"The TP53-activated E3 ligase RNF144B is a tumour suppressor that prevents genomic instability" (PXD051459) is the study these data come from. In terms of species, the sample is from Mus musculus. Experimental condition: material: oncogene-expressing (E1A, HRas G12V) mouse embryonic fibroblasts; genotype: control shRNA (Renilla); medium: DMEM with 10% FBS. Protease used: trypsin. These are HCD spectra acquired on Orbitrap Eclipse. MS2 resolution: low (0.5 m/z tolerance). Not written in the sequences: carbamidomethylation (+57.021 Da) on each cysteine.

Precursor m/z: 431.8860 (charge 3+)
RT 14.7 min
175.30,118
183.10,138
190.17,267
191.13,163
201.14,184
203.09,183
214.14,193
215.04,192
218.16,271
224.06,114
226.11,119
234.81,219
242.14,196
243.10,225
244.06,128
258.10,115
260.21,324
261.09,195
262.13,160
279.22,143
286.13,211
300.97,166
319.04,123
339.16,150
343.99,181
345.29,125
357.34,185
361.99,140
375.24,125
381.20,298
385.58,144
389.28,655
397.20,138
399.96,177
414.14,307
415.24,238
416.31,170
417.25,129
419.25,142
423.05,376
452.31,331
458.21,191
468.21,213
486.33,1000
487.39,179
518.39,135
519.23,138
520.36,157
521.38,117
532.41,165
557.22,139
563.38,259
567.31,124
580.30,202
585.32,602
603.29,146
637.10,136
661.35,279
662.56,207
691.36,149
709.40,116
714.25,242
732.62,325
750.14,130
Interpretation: ERAEVEQAYAK
Reliability: 0.99
Not ruled out: none in contention
Modifications: none
Chemical formula: C55H88N16O20
Monoisotopic mass: 1292.6361 Da
Precursor error: +0.1 ppm
Intensity explained: 34%
Bond coverage: 8 of 10
Protein match: Cdc42-interacting protein 4 (Trip10, Q8CJ53)
Protein positions: 34-44
Residues the ladder does not order: A3-E4, A10-K11
Interpreted peaks: y2 = 218.16, y3 = 381.20, y4 = 452.31, y5 = 580.30, y6 = 709.40, y10³⁺ = 389.28, b2 = 286.13, b4 = 486.33, b5 = 585.32, b6 = 714.25, y2-NH3 = 201.14, b3-H2O = 339.16, b4-H2O = 468.21, b4+i = 487.39